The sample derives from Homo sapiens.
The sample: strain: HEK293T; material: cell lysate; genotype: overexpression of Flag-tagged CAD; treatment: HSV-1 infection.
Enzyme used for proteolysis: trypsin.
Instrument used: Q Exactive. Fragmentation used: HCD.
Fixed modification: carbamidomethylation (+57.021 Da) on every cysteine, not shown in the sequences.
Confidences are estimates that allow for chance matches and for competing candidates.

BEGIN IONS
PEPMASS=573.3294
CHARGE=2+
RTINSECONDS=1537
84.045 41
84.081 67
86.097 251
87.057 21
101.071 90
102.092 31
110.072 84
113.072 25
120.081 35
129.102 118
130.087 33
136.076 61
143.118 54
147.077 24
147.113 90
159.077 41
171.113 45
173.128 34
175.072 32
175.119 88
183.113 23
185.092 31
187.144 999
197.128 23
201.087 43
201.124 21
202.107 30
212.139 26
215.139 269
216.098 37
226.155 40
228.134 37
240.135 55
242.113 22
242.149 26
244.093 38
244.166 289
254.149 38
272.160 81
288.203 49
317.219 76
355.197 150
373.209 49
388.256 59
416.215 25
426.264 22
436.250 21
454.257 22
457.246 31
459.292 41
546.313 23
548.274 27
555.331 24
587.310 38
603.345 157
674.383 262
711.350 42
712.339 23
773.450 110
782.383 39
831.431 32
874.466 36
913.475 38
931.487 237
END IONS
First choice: TLGTVAGSAAGLK - 99%
Modified residues: none; Calculated monoisotopic mass: 1144.6452 Da; Precursor mass error: -0.8 ppm; Matched intensity: 69%; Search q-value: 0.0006; Precursor neutral mass: 1144.644 Da; Residues the ladder does not order: T1-L2, G7-S8, G11-L12
What each peak is:
- 147.113: y1
- 317.219: y3
- 388.256: y4
- 459.292: y5
- 603.345: y7
- 674.383: y8
- 773.450: y9
- 215.139: b2
- 272.160: b3
- 373.209: b4
- 129.102: y1-H2O
- 130.087: y1-NH3
- 197.128: b2-H2O
- 254.149: b3-H2O
- 355.197: b4-H2O
- 187.144: a2
- 244.166: a3
- 143.118: int. LG-CO
- 159.077: int. GT
- 171.113: int. LG
- 173.128: int. TV-CO
- 183.113: int. TV-H2O
- 201.124: int. TV
- 216.098: int. AGS
- 228.134: int. VAG
- 242.149: int. AGL
- 84.081: immonium K-NH3
- 86.097: immonium L/I